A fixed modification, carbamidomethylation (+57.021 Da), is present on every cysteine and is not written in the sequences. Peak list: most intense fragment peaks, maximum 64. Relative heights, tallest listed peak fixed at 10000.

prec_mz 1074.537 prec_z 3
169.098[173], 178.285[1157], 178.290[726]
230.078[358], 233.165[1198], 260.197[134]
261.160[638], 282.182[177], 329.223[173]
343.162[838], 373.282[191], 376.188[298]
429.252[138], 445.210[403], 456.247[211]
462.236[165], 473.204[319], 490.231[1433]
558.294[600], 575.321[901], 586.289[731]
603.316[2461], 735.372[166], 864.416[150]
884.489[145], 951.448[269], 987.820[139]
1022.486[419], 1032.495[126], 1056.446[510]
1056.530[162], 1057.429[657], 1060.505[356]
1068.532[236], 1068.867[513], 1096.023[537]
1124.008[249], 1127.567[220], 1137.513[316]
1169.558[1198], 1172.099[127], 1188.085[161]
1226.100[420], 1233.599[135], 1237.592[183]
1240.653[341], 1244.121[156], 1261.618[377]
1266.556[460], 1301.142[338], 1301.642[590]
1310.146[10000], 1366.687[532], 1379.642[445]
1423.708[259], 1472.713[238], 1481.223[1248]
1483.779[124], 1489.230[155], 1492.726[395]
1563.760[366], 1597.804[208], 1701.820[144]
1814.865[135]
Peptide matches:
1. FIDNLPAIFAGTFNHALLEDASECSDLLK: very high, 99%
PTMs: only the fixed ones
Formula: C145H221N35O46S
Theoretical neutral mass: 3220.5751 Da
Explained intensity: 82%
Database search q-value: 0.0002
From protein: Deoxyguanosinetriphosphate triphosphohydrolase (dgt, Q8X8Y9)
Position in protein: 352-380
Observed mass: 3220.589 Da
Matched peaks:
169.098[173] <int(PA)>, 178.285[1157] <unassigned>, 178.290[726] <unassigned>
230.078[358] <int(DN)>, 233.165[1198] <a2>, 260.197[134] <y2>
261.160[638] <b2>, 282.182[177] <int(LPA)>, 329.223[173] <unassigned>
343.162[838] <int(IDN)>, 373.282[191] <y3>, 376.188[298] <b3>
429.252[138] <int(PAIF)>, 445.210[403] <unassigned>, 456.247[211] <int(IDNL)>
462.236[165] <a4>, 473.204[319] <b4-NH3>, 490.231[1433] <b4>
558.294[600] <unassigned>, 575.321[901] <a5>, 586.289[731] <b5-NH3>
603.316[2461] <b5>, 735.372[166] <y6>, 864.416[150] <y7>
884.489[145] <b8>, 951.448[269] <y8>, 987.820[139] <y27 3+>
1022.486[419] <y9>, 1032.495[126] <unassigned>, 1056.446[510] <unassigned>
1056.530[162] <unassigned>, 1057.429[657] <unassigned>, 1060.505[356] <y19 2+>
1068.532[236] <prec-H2O 3+>, 1068.867[513] <prec-NH3 3+>, 1096.023[537] <y20 2+>
1124.008[249] <unassigned>, 1127.567[220] <b21-NH3 2+>, 1137.513[316] <y10>
1169.558[1198] <y21 2+>, 1172.099[127] <unassigned>, 1188.085[161] <unassigned>
1226.100[420] <y22 2+>, 1233.599[135] <unassigned>, 1237.592[183] <unassigned>
1240.653[341] <unassigned>, 1244.121[156] <b23 2+>, 1261.618[377] <y23 2+>
1266.556[460] <y11>, 1301.142[338] <y24-H2O 2+>, 1301.642[590] <y24-NH3 2+>
1310.146[10000] <y24 2+>, 1366.687[532] <y25 2+>, 1379.642[445] <y12>
1423.708[259] <y26 2+>, 1472.713[238] <unassigned>, 1481.223[1248] <y27 2+>
1483.779[124] <unassigned>, 1489.230[155] <unassigned>, 1492.726[395] <y13>
1563.760[366] <y14>, 1597.804[208] <unassigned>, 1701.820[144] <unassigned>
1814.865[135] <y16>

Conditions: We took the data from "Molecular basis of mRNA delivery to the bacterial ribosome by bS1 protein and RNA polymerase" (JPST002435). The sample originates from Escherichia coli. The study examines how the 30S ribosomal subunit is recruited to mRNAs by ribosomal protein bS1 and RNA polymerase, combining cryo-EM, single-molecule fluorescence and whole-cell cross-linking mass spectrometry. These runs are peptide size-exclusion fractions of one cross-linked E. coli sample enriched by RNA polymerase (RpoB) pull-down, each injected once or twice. The sample: fraction: peptide SEC fraction 6. Cleaved with trypsin. Precursors were fragmented using HCD; instrument: Orbitrap Fusion Lumos.